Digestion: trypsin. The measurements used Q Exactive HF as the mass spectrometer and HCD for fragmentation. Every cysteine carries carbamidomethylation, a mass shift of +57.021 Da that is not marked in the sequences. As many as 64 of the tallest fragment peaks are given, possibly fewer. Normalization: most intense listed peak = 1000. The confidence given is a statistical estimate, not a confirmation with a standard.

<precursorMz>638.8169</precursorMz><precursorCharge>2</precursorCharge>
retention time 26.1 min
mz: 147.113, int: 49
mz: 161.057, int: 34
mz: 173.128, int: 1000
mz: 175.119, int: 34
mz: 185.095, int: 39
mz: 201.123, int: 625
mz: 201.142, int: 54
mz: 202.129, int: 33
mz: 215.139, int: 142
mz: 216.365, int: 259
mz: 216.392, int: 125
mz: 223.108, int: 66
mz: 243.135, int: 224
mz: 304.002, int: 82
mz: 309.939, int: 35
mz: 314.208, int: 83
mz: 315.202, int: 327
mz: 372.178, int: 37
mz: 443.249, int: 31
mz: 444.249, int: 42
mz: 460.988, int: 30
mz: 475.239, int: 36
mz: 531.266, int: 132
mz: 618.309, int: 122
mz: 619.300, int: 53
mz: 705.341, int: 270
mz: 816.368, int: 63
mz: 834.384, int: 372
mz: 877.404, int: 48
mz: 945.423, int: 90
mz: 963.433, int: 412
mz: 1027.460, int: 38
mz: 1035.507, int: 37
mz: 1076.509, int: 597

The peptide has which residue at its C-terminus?
Lysine (K).

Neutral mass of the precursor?
That works out to 1275.619 Da: (m/z − 1.00728) × 2.

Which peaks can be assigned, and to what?
173.128 (a2), 201.123 (b2), 1076.509 (y10), 963.433 (y9), 834.384 (y8), 315.202 (y3), 705.341 (y7), 243.135 (int. LE), 215.139 (int. LE-28), 618.309 (y6), 945.423 (y9-18), 314.208 (b3), 816.368 (y8-18), 147.113 (y1), 444.249 (y4), 372.178 (int. LEE), 443.249 (b4)

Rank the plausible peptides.
TVLEESSSEPAK
Est. probability: 99%
Lower-ranked matches: none in contention

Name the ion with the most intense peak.
m/z 173.128: a2, the first 2 residues (TV), charge 1+, minus CO.

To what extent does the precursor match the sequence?
A theoretical m/z of 638.8170 puts the error at -0.1 ppm.